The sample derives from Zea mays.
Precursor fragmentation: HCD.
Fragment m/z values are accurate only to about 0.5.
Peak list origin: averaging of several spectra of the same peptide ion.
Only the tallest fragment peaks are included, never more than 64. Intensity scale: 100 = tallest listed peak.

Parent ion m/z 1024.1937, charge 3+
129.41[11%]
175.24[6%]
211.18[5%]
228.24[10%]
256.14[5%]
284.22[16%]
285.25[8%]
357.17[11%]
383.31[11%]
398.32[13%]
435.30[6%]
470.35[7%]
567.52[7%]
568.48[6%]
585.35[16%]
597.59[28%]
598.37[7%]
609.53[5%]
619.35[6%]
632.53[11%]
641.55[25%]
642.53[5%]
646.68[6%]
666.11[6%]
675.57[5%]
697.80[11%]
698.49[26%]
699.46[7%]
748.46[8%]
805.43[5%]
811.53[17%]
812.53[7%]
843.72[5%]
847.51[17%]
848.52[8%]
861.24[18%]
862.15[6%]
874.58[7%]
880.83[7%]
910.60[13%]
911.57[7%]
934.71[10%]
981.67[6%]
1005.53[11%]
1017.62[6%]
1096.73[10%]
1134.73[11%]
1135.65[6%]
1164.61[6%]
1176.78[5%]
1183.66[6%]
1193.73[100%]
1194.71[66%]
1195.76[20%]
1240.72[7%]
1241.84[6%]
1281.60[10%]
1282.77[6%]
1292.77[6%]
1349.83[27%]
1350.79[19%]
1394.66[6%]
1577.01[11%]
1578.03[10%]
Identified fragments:
- y1 +R, 175.24
- y5, 585.35
- y6 +L, 698.49
- y7 +I, 811.53
- y8 +V, 910.60
- y9 +W, 1096.73
- y10 +P, 1193.73
- y11 +V, 1292.77
- y12 +G, 1349.83
- y12++, 675.57
- b7, 619.35
- b8 +E, 748.46
- b9 +V, 847.51
- b11 +SA, 1005.53
- b12 +E, 1134.73
- b13 +M(ox), 1281.60
- b13++, 641.55
- b14 +L, 1394.66
- b14++, 697.80
- y10-NH3, 1176.78
- b13-H2O++, 632.53
- y10++ or y16+++, 597.59
- y6 13C, 699.46
- y7 13C, 812.53
- b9 13C, 848.52
- y8 13C, 911.57
- b12 13C, 1135.65
- y10 13C, 1194.71
- b13 13C, 1282.77
- y12 13C, 1350.79
Suggested sequence: KGGAFTGEVSAEM(ox)LVN(deam)LGVPWVILGHSER [99%]
Mods: oxidation on M13 and deamidation on N16
Chemical formula: C137H216N36O42S
Matched intensity: 64%
Cleavages seen: 16 of 28
Organism: Zea mays
Residues the ladder does not order: K1-G7, S10-A11, V15-L17, G25-E28